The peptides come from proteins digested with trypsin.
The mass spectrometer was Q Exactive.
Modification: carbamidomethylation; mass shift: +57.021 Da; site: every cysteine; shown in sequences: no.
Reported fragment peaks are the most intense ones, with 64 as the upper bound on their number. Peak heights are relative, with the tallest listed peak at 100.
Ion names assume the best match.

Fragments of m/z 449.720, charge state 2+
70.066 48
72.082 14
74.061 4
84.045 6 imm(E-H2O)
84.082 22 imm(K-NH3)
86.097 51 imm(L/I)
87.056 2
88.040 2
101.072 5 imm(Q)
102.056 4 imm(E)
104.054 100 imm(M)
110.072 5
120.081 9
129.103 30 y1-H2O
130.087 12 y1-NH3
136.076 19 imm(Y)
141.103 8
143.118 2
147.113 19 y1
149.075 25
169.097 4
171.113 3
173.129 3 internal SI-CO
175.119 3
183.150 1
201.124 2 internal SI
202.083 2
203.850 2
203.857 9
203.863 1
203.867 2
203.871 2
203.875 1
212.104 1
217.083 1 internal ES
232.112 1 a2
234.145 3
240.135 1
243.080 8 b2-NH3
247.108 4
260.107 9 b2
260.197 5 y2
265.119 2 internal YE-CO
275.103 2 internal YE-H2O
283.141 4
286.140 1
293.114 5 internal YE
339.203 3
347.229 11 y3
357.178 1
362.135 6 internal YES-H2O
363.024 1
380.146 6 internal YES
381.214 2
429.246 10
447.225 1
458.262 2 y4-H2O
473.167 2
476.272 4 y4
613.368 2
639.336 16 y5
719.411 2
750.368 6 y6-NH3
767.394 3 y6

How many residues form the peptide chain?
Peptide length = 7 residues.

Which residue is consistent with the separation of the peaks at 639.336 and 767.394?
It works out to 128.058, which fits glutamine (Q) (residue mass 128.059).

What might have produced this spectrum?
- MQYESIK (almost certain, 99%)

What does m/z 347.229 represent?
Ion: y3. m/z: 347.229. Corresponds to the last 3 residues (SIK), charge 1+.